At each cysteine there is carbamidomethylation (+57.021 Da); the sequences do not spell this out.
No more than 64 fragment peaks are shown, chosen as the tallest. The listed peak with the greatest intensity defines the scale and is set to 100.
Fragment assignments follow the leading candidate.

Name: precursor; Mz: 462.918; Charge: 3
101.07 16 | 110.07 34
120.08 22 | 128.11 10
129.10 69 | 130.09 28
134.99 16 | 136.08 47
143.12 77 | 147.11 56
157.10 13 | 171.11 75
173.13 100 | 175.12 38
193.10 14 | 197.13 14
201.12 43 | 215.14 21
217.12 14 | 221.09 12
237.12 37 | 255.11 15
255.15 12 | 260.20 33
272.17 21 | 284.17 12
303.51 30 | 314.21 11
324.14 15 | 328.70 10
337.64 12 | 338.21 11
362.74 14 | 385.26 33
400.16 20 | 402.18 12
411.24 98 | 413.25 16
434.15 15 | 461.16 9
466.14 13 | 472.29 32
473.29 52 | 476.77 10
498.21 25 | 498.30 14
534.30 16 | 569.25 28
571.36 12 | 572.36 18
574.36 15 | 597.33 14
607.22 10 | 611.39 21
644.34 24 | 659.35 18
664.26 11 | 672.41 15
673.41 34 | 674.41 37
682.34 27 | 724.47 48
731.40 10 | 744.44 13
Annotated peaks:
* 101.07 = imm. Q
* 110.07 = imm. H
* 129.10 = a2
* 130.09 = y1-NH3
* 136.08 = imm. Y
* 147.11 = y1
* 157.10 = b2
* 411.24 = y7-H2O^2
* 534.30 = y9^2
* 574.36 = y5
* 644.34 = y11^2
Peptide matches:
#1 VGYLDQHSVLQK (fairly confident, 90%)
Modified residues: none
Molecular formula: C62H99N17O19
Calculated monoisotopic mass: 1385.7303 Da
Intensity explained: 25%
Bonds covered: 5 of 11
From protein: ABC-F family ATP-binding cassette domain-containing protein (KB449_04810, A0ABT6TBQ9)
Position in protein: 68-79
Measured neutral mass: 1385.732 Da
Stretches of unproven order: L4-H7, S8-Q11

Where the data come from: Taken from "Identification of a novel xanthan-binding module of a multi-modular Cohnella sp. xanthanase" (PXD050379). This one is from Cohnella sp. The sample: strain: 56 VKM B-36720; genome: JAZDQE000000000; material: culture supernatant (secretome); extract: in-gel tryptic digest. Digested with trypsin. The measurements used Q Exactive HF as the mass spectrometer and HCD for fragmentation.